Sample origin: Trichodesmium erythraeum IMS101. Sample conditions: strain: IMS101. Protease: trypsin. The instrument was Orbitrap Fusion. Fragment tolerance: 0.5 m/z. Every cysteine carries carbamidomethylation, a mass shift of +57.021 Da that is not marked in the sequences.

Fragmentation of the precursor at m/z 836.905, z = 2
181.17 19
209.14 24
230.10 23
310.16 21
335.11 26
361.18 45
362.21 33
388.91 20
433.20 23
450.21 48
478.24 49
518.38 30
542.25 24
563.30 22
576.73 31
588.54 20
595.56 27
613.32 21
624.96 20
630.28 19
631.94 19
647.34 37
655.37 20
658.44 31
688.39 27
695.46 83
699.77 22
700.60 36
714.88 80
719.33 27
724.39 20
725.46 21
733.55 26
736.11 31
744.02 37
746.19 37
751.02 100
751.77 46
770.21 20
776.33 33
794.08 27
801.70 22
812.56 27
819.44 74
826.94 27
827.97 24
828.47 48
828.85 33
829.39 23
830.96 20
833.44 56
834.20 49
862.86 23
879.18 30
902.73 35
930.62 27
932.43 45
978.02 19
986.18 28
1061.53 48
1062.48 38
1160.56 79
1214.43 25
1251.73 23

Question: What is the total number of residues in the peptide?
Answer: 15 residues.

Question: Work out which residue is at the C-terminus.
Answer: It is lysine (K).

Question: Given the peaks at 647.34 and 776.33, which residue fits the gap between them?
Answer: The gap is 128.99, which matches glutamate (E), residue mass 129.04.

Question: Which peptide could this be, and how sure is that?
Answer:
- QPTSVVEVGEENEQK 99%

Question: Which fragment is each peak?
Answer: 209.14 is b2-NH3+ | 310.16 is b3-NH3+ | 518.38 is y4+ | 630.28 is y5-NH3+ or y11++ | 647.34 is y5+ | 724.39 is b7-NH3+ or y13++ | 776.33 is y6+ | 833.44 is y7+ | 932.43 is y8+ | 1061.53 is y9+ | 1062.48 is y9+ isotope | 1160.56 is y10+

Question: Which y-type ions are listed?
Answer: y4, y5, y6, y7, y8, y9 and y10.

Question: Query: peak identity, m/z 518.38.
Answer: mz=518.38; ion=y4+; description=the last 4 residues (NEQK), charge 1+

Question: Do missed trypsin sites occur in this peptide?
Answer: The peptide contains none.

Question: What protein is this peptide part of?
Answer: Uncharacterized protein (Tery_3152, Q10ZP2), residues 89 to 103.